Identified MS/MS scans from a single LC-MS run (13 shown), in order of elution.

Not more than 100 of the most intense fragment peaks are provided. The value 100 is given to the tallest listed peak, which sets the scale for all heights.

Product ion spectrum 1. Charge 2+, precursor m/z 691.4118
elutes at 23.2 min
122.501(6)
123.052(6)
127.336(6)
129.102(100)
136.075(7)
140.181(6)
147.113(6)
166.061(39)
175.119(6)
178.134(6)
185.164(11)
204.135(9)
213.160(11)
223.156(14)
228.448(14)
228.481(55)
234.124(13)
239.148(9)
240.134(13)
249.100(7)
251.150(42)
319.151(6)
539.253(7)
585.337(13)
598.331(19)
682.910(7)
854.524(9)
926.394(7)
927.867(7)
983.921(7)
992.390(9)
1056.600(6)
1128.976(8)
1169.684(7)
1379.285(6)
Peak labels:
mz,ion
175.119,y1
598.331,y5
854.524,y7
585.337,y10^2+
213.160,b2
185.164,a2
682.910,precursor-NH3^2+
Peptide: VLLSDKKPTPQR, probability 90%
Precursor mass error: +0.1 ppm | Precursor neutral mass: 1380.809 Da

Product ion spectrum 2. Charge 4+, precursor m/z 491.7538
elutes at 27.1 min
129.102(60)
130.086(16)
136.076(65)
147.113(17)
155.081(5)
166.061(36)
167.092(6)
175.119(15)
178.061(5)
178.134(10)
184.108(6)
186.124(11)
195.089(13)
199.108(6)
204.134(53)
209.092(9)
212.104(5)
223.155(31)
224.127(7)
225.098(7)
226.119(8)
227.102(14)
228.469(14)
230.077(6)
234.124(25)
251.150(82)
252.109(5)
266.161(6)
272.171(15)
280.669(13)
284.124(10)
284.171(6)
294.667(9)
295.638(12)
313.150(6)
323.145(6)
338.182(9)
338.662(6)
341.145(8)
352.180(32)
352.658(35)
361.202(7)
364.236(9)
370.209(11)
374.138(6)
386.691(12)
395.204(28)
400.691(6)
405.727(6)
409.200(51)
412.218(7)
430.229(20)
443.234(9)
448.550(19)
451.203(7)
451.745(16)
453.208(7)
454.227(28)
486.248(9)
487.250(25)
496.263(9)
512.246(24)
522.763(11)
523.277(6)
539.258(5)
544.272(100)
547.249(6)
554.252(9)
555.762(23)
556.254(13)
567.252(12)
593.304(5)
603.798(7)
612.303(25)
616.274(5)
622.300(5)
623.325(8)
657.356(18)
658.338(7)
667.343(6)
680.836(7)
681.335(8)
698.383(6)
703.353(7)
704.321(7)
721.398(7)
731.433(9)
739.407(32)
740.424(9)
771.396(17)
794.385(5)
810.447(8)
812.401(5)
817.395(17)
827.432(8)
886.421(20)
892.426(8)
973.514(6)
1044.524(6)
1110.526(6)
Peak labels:
mz,ion
147.113,y1
284.171,y2
739.407,y6
370.209,y6^2+
810.447,y7
405.727,y7^2+
973.514,y8
129.102,y1-H2O
130.086,y1-NH3
266.161,y2-H2O
395.204,y3-H2O
721.398,y6-H2O
361.202,y6-H2O^2+
681.335,y11-NH3^2+
703.353,b12-H2O^2+
186.124,a2
136.076,Imm-Y
Peptide: VNKPM(+15.99)ELYYAPTKEHK, probability 90%
Precursor mass error: -0.6 ppm | Precursor neutral mass: 1962.986 Da
Likely co-fragmented peptide: LHISHDNIGGPEGK, 3+, precursor 491.92. Ions: y2 204.134, b2 251.150, b3 364.236, y4 430.229, y5 487.250, y6 544.272, y7 657.356, y8 771.396, b7 817.395, y9 886.421, b10 1044.524

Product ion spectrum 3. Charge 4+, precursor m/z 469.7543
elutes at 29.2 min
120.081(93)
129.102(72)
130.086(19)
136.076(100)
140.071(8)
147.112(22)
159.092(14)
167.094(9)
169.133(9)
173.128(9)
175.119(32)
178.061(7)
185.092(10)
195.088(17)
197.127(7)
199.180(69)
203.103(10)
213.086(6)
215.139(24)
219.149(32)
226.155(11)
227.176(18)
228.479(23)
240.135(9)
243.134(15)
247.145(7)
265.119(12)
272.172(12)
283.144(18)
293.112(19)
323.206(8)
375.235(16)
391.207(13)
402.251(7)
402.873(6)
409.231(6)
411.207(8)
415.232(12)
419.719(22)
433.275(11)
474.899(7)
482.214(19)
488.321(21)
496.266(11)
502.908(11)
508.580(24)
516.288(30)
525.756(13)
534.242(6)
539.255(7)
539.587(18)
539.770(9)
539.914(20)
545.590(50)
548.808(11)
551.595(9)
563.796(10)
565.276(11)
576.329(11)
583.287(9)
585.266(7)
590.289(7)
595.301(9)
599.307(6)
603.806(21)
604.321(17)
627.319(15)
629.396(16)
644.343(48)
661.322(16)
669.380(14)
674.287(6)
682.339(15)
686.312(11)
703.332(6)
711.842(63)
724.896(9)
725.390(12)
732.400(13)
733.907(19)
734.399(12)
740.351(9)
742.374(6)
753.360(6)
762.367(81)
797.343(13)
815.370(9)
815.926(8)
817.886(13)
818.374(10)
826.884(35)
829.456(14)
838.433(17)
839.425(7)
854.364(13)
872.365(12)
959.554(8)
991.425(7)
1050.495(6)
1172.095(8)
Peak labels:
mz,ion
147.112,y1
433.275,y4
629.396,y6
959.554,y9
548.808,y10^2+
669.380,y12^2+
733.907,y13^2+
247.145,b2
539.255,b4
129.102,y1-H2O
130.086,y1-NH3
604.321,y11-NH3^2+
724.896,y13-H2O^2+
725.390,y13-NH3^2+
742.374,b13-NH3^2+
219.149,a2
120.081,Imm-F
136.076,Imm-Y
Peptide: VFYELQHSDKPVGTKK, probability 99%
Precursor mass error: -0.5 ppm | Precursor neutral mass: 1874.988 Da

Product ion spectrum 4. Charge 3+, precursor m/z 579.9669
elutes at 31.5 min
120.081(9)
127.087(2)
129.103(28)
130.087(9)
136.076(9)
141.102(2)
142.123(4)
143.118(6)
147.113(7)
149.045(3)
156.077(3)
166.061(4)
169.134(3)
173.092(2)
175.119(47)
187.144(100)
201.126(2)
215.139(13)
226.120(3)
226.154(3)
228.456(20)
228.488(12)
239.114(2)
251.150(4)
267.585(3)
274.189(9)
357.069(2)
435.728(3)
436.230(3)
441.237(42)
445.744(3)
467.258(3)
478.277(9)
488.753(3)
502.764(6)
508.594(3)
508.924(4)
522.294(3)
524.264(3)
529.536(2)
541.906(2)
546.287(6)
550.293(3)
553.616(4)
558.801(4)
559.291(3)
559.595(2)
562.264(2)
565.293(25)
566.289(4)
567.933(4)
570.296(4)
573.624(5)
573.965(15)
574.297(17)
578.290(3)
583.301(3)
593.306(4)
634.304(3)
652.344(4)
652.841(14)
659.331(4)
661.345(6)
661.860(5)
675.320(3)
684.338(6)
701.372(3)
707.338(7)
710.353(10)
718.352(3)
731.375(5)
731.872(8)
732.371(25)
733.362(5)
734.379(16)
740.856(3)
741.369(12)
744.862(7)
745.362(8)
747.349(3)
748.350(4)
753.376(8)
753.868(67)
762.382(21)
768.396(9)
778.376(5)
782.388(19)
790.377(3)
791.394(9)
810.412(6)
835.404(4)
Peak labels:
mz,ion
175.119,y1
226.120,y3^2+
550.293,y4
734.379,y6
445.744,y7^2+
661.345,y11^2+
762.382,y13^2+
546.287,y14^3+
215.139,b2
502.764,b9^2+
782.388,b14^2+
558.801,y9-NH3^2+
652.344,y11-H2O^2+
652.841,y11-NH3^2+
710.353,y12-NH3^2+
753.376,y13-H2O^2+
753.868,y13-NH3^2+
810.412,y14-NH3^2+
187.144,a2
573.965,precursor-H2O^3+
574.297,precursor-NH3^3+
120.081,Imm-F
Peptide: TISDSTSRRPSVFER, probability 98%
Precursor mass error: -1.0 ppm | Precursor neutral mass: 1736.879 Da

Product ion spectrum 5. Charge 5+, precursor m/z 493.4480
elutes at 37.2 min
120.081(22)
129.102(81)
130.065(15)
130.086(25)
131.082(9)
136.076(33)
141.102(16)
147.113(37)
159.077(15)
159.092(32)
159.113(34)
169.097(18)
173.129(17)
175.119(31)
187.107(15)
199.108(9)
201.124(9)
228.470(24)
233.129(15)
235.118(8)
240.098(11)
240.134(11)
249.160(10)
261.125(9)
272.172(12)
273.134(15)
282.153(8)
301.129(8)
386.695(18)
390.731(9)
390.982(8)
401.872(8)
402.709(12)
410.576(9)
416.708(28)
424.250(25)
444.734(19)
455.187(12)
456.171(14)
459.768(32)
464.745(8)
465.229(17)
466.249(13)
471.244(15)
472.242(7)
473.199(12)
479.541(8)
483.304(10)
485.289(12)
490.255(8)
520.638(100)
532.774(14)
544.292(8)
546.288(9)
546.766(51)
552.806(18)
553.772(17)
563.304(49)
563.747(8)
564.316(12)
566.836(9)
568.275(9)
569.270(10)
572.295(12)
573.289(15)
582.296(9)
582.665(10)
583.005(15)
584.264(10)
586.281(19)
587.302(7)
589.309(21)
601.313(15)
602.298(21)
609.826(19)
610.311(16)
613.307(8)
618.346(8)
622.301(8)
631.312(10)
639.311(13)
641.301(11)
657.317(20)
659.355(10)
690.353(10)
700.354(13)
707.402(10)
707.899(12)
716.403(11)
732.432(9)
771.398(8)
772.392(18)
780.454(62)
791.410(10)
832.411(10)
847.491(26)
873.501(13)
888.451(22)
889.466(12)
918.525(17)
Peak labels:
mz,ion
175.119,y1
466.249,y4
563.304,y5
282.153,y5^2+
700.354,y6
771.398,y7
553.772,y10^2+
602.298,y11^2+
401.872,y11^3+
631.312,y17^3+
572.295,b5
832.411,b7
416.708,b7^2+
465.229,b8^2+
546.766,b9^2+
546.288,y5-NH3
586.281,b10-H2O^2+
240.134,int(APA)
641.301,int(PAYTAH)
136.076,Imm-Y
Peptide: HSLPHPYPYPAPAYTAHPPGHR, probability 99%
Precursor mass error: +0.2 ppm | Precursor neutral mass: 2462.204 Da
Likely co-fragmented peptide: QQTDIAVNWAGGLHHAKK, 4+, precursor 494.26. Ions: y1 147.113, b4 473.199, y4 483.304, b6 657.317, y8 847.491, y9 918.525

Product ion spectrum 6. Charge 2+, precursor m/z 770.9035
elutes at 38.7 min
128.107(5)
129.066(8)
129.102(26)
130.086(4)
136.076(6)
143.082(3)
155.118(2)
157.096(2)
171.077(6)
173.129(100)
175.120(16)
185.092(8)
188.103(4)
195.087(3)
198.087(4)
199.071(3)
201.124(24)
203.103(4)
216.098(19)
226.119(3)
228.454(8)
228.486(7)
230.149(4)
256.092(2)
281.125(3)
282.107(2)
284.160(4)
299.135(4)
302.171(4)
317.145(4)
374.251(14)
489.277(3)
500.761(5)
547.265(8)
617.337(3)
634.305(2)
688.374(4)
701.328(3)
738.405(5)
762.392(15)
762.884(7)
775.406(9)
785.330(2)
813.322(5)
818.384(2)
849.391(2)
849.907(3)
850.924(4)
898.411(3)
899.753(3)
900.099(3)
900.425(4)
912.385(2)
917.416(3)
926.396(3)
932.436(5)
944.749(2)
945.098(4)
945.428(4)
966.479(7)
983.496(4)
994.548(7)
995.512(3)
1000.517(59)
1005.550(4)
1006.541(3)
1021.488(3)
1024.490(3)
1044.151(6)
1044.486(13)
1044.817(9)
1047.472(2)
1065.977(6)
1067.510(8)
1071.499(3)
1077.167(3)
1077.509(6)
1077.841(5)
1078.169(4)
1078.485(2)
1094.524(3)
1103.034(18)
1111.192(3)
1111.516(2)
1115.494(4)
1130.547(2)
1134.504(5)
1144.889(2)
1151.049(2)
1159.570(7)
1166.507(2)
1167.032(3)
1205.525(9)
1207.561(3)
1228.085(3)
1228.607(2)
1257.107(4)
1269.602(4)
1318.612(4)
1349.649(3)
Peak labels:
mz,ion
175.120,y1
994.548,y9
547.265,b4
818.384,b7
762.392,precursor-NH3^2+
Peptide: RFQDAAELAQHVR, probability 90%
Precursor mass error: +1.2 ppm | Precursor neutral mass: 1539.792 Da

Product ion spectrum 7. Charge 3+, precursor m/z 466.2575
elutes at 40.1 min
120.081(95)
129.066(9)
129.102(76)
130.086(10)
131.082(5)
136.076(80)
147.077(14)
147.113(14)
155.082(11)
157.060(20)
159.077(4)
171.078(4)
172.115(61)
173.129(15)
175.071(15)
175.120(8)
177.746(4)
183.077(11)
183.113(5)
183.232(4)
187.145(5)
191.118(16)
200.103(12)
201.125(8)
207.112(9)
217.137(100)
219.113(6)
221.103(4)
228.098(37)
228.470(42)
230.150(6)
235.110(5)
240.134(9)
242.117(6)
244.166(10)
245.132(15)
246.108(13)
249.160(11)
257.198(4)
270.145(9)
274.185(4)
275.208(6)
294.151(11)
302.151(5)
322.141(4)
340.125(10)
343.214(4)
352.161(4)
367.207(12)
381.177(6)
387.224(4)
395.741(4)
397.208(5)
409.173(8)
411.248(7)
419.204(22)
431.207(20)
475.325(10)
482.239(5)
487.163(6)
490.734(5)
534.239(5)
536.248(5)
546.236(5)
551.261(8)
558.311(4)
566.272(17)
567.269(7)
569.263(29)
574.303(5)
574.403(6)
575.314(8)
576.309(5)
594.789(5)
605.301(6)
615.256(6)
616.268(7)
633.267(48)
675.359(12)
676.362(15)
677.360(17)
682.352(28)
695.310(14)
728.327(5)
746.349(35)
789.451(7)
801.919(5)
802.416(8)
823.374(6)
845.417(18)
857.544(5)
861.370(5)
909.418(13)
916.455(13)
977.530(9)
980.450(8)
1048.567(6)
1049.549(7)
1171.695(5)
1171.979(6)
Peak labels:
mz,ion
147.113,y1
275.208,y2
475.325,y4
419.204,b3
566.272,b4
695.310,b5
823.374,b6
129.102,y1-H2O
130.086,y1-NH3
257.198,y2-H2O
343.214,y6-NH3^2+
120.081,Imm-F
Peptide: RFDFEQVTVKK, probability 90%
Precursor mass error: -0.3 ppm | Precursor neutral mass: 1395.751 Da
Likely co-fragmented peptide: MLSSAYISDHM(+15.99)K, 3+, precursor 466.88. Ions: b2 245.132, y2 294.151, y3 431.207, y4 546.236, y5 633.267, y6 746.349, y7 909.418, y8 980.450

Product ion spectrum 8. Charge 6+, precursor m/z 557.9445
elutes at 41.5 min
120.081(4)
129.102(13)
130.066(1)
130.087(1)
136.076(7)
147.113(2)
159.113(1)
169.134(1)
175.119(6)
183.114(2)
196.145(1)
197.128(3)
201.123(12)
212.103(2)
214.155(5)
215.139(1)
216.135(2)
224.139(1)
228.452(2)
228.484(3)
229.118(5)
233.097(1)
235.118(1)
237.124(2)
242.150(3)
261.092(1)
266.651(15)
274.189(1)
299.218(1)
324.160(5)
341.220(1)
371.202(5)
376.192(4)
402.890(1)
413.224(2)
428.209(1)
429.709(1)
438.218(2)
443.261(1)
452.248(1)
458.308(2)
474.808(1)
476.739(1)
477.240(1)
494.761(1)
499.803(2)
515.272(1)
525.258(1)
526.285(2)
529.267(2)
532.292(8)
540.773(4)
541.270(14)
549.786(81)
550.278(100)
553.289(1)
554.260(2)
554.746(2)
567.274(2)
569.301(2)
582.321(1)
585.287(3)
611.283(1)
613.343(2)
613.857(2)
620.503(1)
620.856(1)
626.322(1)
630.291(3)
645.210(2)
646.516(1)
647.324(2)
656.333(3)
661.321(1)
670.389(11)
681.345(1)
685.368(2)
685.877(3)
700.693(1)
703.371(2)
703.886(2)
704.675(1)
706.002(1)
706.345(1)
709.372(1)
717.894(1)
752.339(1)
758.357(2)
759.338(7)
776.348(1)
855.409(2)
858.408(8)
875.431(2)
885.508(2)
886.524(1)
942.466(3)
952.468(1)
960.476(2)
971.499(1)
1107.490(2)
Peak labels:
mz,ion
175.119,y1
274.189,y2
458.308,y4
670.389,y6
885.508,y8
443.261,y8^2+
499.803,y9^2+
620.856,y11^2+
452.248,y12^3+
540.773,y29^6+
529.267,b10^2+
717.894,y13-NH3^2+
Peptide: CTSKSPSTHKDLM(+15.99)ENCIPNNQLSKPDALVR, probability 90%
Precursor mass error: +2.0 ppm | Precursor neutral mass: 3341.623 Da

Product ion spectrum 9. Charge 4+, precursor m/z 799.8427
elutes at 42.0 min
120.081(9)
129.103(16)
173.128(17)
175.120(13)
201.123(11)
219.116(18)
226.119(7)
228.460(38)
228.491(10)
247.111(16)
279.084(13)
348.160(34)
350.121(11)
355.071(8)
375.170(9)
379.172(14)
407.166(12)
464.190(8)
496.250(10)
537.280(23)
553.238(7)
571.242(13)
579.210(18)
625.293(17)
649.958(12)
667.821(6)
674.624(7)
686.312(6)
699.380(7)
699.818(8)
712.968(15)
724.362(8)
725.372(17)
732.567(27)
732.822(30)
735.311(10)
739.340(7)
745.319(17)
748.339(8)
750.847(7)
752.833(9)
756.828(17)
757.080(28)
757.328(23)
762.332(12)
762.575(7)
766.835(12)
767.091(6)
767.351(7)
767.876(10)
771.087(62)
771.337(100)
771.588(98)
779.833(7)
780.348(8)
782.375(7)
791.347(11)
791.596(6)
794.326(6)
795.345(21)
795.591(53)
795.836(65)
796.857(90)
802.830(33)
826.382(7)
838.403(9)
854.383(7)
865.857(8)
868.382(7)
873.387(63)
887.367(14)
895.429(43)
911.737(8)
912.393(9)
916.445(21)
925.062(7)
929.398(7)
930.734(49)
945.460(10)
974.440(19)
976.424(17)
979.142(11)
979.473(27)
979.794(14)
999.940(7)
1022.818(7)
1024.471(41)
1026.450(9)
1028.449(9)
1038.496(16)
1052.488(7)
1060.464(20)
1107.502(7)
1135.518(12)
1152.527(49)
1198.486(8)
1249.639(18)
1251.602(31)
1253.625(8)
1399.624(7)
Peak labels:
mz,ion
175.120,y1
537.280,y4
739.340,y6
826.382,y7
1060.464,y9
796.857,y14^2+
854.383,y15^2+
999.940,y18^2+
1028.449,y19^2+
873.387,y24^3+
911.737,y25^3+
930.734,y26^3+
976.424,y27^3+
732.567,y27^4+
756.828,y28^4+
771.087,y29^4+
407.166,b4
464.190,b5
579.210,b6
571.242,b11^2+
1198.486,b12
745.319,b15^2+
802.830,b16^2+
674.624,b20^3+
712.968,b21^3+
887.367,b26^3+
794.326,b16-NH3^2+
379.172,a4
795.345,precursor-H2O^4+
795.591,precursor-NH3^4+
120.081,Imm-F
732.822,y27^4+ 13C
757.080,y28^4+ 13C
757.328,y28^4+ 13C2
771.337,y29^4+ 13C
771.588,y29^4+ 13C2
795.836,precursor-NH3^4+ 13C
Peptide: DGPHGDYRGGEGPGHDFRGGDFSSSDFQSR, probability 90%
Precursor mass error: +0.1 ppm | Precursor neutral mass: 3195.342 Da

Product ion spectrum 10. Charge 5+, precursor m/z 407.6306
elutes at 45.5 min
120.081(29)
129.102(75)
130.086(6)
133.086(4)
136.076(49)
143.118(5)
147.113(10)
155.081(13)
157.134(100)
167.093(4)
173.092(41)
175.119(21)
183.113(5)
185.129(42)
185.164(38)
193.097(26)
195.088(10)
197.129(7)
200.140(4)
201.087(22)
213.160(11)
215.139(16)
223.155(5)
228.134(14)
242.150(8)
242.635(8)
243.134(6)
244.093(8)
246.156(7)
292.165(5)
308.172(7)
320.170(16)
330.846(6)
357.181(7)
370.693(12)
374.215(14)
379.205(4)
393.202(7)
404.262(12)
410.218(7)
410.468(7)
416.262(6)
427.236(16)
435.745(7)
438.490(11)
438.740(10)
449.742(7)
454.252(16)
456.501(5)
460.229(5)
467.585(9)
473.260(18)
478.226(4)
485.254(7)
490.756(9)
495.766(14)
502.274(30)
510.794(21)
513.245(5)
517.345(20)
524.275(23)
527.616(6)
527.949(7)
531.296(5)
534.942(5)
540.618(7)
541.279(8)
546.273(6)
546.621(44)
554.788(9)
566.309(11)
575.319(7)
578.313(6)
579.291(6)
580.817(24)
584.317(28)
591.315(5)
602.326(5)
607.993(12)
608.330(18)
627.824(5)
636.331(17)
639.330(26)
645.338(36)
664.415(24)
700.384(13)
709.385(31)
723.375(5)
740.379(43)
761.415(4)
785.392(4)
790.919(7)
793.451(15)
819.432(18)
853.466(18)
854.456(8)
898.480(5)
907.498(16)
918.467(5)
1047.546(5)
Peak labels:
mz,ion
175.119,y1
246.156,y2
374.215,y3
502.274,y4
639.330,y5
320.170,y5^2+
740.379,y6
370.693,y6^2+
853.466,y7
427.236,y7^2+
495.766,y8^2+
330.846,y8^3+
1047.546,y9
524.275,y9^2+
580.817,y10^2+
645.338,y11^2+
709.385,y12^2+
473.260,y12^3+
790.919,y13^2+
527.616,y13^3+
819.432,y14^2+
546.621,y14^3+
584.317,y15^3+
607.993,y16^3+
213.160,b2
636.331,y11-H2O^2+
700.384,y12-H2O^2+
185.164,a2
157.134,int(LA-CO)
167.093,int(GH-CO)
185.129,int(LA)
195.088,int(GH)
197.129,int(LT-H2O)
215.139,int(LT)
242.150,int(ALG)
243.134,int(EL)
292.165,int(YK)
308.172,int(LGH)
478.226,int(GYKE)
136.076,Imm-Y
527.949,y13^3+ 13C
608.330,y16^3+ 13C
Peptide: VLALGYKELGHLTHQQAR, probability 99%
Precursor mass error: -0.2 ppm | Precursor neutral mass: 2033.117 Da

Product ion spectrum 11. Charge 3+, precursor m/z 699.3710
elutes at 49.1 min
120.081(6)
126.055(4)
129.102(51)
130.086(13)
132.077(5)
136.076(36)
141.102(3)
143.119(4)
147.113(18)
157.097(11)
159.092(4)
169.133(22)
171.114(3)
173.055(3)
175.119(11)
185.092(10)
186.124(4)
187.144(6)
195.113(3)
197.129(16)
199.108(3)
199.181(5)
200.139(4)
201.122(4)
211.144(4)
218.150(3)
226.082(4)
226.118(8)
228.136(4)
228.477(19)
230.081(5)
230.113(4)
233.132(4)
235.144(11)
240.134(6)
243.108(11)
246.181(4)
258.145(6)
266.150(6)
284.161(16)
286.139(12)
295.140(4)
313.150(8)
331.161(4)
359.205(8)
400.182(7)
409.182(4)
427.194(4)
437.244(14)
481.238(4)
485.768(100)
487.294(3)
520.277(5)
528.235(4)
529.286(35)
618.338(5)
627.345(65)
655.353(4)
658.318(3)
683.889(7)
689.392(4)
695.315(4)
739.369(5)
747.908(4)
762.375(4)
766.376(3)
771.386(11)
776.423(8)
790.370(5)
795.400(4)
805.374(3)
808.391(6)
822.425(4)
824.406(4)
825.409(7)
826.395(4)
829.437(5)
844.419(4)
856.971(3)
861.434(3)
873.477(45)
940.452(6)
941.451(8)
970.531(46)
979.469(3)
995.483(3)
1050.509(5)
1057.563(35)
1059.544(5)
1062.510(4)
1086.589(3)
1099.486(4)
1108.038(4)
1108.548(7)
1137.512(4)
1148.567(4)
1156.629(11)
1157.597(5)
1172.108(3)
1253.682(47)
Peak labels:
mz,ion
175.119,y1
359.205,y3
487.294,y4
689.392,y6
776.423,y7
873.477,y8
437.244,y8^2+
970.531,y9
485.768,y9^2+
1057.563,y10
529.286,y10^2+
1156.629,y11
1253.682,y12
627.345,y12^2+
683.889,y13^2+
173.055,b2
286.139,b3
400.182,b4
528.235,b5
235.144,y4-H2O^2+
520.277,y10-H2O^2+
618.338,y12-H2O^2+
825.409,b8-H2O
826.395,b8-NH3
258.145,a3
143.119,int(GL-CO)
157.097,int(SP-CO)
169.133,int(PV-CO)
171.114,int(GL)
185.092,int(SP)
195.113,int(PP)
197.129,int(PV)
200.139,int(LN-CO)
211.144,int(IP)
228.136,int(LN)
230.113,int(QT)
243.108,int(NQ)
266.150,int(PVS-H2O)
284.161,int(PVS)
313.150,int(QTT-H2O)
331.161,int(QTT)
Peptide: DGLNQTTIPVSPPSTTKPSR, probability 99%
Precursor mass error: +0.1 ppm | Precursor neutral mass: 2095.091 Da

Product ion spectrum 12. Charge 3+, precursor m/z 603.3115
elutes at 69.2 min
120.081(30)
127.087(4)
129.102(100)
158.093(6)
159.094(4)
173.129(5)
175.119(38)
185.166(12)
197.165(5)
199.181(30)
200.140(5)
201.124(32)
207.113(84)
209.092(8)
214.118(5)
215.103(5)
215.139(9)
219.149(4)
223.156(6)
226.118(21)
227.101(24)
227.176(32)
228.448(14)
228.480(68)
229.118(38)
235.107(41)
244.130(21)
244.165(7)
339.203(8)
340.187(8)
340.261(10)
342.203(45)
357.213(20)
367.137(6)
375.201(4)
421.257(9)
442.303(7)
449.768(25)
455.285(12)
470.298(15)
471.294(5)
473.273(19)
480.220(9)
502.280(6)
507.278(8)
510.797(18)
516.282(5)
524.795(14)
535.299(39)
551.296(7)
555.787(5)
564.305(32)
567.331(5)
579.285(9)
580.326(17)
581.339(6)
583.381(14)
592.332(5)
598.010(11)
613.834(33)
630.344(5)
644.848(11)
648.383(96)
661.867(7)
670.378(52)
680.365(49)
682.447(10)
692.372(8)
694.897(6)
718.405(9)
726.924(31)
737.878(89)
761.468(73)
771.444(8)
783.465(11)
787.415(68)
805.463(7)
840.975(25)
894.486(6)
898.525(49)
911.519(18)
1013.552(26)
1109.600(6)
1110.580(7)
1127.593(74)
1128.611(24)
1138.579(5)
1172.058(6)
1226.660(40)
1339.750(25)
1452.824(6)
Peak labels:
mz,ion
175.119,y1
473.273,y8^2+
580.326,y10^2+
644.848,y11^2+
680.365,y12^2+
737.878,y13^2+
787.415,y14^2+
235.107,b2
158.093,y1-NH3
207.113,a2
120.081,Imm-F
Peptide: SFVDAEVDVTRDIVSR, probability 90%
Precursor mass error: +0.8 ppm | Precursor neutral mass: 1806.913 Da
Likely co-fragmented peptide: KDILLVNDHLLNFVR, 3+, precursor 603.68. Ions: b2 244.130, b3 357.213, y3 421.257, b4 470.298, y4 535.299, b5 583.381, y5 648.383, b6 682.447, y6 761.468, y7 898.525, b8 911.519, y8 1013.552, y9 1127.593, y10 1226.660, y11 1339.750

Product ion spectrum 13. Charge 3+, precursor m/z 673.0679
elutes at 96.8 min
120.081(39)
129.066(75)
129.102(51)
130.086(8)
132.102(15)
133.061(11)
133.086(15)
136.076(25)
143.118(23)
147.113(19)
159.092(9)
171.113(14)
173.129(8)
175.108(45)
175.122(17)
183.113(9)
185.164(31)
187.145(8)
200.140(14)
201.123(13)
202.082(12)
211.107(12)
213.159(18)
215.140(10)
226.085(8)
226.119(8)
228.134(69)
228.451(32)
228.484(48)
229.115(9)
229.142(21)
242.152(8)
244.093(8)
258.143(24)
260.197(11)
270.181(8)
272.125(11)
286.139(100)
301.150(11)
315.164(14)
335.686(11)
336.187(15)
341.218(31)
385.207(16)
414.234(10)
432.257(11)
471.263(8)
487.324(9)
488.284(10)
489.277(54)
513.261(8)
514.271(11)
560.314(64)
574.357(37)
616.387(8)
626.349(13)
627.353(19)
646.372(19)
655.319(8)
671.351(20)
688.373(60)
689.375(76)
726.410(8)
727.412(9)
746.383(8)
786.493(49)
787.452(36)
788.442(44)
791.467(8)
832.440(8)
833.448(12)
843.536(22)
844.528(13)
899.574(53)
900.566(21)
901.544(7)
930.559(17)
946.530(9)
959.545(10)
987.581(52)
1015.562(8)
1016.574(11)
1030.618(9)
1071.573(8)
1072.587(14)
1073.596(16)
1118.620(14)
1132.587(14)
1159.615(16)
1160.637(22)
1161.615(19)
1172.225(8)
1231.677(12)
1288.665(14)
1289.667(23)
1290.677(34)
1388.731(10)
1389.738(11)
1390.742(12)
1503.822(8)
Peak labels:
mz,ion
147.113,y1
260.197,y2
187.145,y3^2+
487.324,y4
574.357,y5
843.536,y8
930.559,y9
987.581,y10
1118.620,y11
616.387,b6
786.493,b8
899.574,b9
1030.618,b10
1231.677,b13
129.102,y1-H2O
130.086,y1-NH3
120.081,Imm-F
Peptide: KIGFLGLGLMGSGIVSNLLK, probability 99%
Precursor mass error: +0.7 ppm | Precursor neutral mass: 2016.182 Da

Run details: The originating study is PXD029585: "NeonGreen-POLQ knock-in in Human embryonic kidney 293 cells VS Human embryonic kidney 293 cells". Derived from Homo sapiens. Sample conditions: strain: HEK-293T; material: nuclear extract; extract: mNeonGreen-Trap immunoprecipitation. Digestion enzyme: trypsin. Peptides were fragmented with HCD and the spectra were recorded on Orbitrap Exploris 480.